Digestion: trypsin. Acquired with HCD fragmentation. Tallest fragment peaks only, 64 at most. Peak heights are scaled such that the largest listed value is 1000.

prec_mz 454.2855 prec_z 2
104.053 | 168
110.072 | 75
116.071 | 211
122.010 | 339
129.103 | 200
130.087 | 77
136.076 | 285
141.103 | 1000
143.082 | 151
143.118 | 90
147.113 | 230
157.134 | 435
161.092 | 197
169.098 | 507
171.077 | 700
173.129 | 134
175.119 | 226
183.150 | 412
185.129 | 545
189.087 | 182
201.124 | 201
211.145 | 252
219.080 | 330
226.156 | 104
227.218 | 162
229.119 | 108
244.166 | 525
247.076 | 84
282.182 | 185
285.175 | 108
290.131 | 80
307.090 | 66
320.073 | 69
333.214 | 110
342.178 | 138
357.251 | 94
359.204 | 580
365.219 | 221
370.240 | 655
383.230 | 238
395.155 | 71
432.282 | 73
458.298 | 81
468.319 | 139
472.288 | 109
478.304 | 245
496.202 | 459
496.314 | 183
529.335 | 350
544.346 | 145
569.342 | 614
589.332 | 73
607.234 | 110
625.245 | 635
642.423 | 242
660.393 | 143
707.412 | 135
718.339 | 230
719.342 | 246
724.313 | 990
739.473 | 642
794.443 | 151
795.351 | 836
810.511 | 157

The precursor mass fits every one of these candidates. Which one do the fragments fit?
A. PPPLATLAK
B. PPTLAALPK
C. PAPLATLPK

Final answer: C, PAPLATLPK. Number of matched b and y ions: 3 for A, 4 for B and 10 for C.

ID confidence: 99%
Assigned peaks: 147.113 y1 | 244.166 y2 | 357.251 y3 | 458.298 y4 | 529.335 y5 | 642.423 y6 | 739.473 y7 | 370.240 y7^2 | 810.511 y8 | 169.098 b2 | 129.103 y1-H2O | 130.087 y1-NH3 | 226.156 y2-H2O | 141.103 a2 | 282.182 APL internal | 383.230 PLAT internal | 496.314 PLATL internal